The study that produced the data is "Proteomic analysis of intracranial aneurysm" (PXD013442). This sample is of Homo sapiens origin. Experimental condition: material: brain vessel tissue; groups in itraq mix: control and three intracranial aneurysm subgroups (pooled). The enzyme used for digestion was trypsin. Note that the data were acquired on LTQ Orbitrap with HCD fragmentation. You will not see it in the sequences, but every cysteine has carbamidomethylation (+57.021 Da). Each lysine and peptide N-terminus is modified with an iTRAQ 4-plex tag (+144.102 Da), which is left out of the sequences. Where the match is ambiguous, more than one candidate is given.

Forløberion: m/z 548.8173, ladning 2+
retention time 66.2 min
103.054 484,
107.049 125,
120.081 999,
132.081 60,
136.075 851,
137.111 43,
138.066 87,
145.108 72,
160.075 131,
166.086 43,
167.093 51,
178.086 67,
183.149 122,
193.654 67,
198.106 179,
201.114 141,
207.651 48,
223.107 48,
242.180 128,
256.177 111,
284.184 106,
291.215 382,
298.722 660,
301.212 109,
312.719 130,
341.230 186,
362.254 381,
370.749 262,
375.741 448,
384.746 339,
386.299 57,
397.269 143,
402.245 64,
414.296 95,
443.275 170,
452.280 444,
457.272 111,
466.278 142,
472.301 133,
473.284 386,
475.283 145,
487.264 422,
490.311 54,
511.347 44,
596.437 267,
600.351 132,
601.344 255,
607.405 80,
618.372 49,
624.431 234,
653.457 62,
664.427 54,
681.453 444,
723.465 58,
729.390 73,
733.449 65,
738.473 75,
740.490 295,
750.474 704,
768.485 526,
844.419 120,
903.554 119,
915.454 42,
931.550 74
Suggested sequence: RLPIGSYF - almost certain
Mass error: +0.2 ppm; Matched intensity: 51%; Cleavages seen: 7 of 7; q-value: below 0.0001; From protein: Mimecan (OGN, P20774); Species: Homo sapiens; Residues the ladder does not order: none
Assigned peaks: immonium F 120.081 | immonium Y 136.075 | cleaved tag 145.108 | y1 166.086 | b1 301.212 | b4^2 312.719 | b5^2 341.230 | b6-H2O^2 375.741 | b6^2 384.746 | a2 386.299 | b2-NH3 397.269 | b2 414.296 | b7-H2O^2 457.272 | b7^2 466.278 | b3 511.347 | a4 596.437 | b4-NH3 607.405 | b4 624.431 | a5 653.457 | b5-NH3 664.427 | b5 681.453 | a6 740.490 | b6-H2O 750.474 | b6 768.485 | a7 903.554 | b7 931.550